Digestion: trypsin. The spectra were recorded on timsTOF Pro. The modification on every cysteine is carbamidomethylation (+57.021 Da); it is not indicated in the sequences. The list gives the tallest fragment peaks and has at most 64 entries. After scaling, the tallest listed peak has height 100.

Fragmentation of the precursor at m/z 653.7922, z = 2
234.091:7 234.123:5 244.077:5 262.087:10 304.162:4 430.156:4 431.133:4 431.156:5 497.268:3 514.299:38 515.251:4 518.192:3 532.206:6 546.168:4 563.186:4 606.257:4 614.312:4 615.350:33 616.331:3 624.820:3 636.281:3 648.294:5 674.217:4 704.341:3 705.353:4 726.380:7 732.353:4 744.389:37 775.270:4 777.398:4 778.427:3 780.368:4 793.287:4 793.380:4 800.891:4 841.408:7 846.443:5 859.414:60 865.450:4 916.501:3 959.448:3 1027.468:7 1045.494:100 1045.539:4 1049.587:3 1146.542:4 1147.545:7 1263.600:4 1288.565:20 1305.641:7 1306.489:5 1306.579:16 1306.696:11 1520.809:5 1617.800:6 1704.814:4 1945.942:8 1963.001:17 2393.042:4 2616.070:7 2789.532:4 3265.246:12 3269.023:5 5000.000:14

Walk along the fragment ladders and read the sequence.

Since the precursor at m/z 653.7922 has charge 2+, its neutral mass is 1305.570 Da.

y ions: C-terminus first, starting mass water plus a proton (19.018):
y2 304.162: +285.144 = tentatively E + R, or V + W, order unknown
y4 514.299: +210.137 = tentatively L/I + P, order unknown
y5 615.350: +101.051 = T
y6 744.389: +129.039 = E
y7 859.414: +115.025 = D
y8 1045.494: +186.080 = W
y9 1146.542: +101.048 = T
Step from the last y ion to MH+: 160.04 = C(+57.02)

From the N-terminus, the b series, with one proton (1.007) as its origin:
b2 262.087: +261.080 = tentatively C(+57.02) + T, or M(+15.99) + N, order unknown
b4 563.186: +301.099 = tentatively D + W, order unknown
b6 793.287: +230.101 = tentatively E + T, or M + V, order unknown

That gives CTWDET(210.137 Da)(285.144 Da); these steps do not settle the rest.

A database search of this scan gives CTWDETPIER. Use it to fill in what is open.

The gap of 210.137 is PI, calculated 210.137.
The gap of 285.144 is ER, calculated 285.144.
Calculated mass 1305.566 Da; observed 1305.570 Da.

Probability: 0.99
Fragment ions: 1045.494 [y8], 859.414 [y7], 514.299 [y4], 744.389 [y6], 615.350 [y5], 1306.579 [precursor], 262.087 [b2], 234.091 [a2], 841.408 [y7-18], 726.380 [y6-18], 532.206 [internal TWDE], 244.077 [b2-18], 431.156 [internal WDE], 775.270 [b6-18], 430.156 [b3-18], 304.162 [y2], 793.287 [b6], 563.186 [b4], 674.217 [b5-18], 1146.542 [y9], 497.268 [y4-17]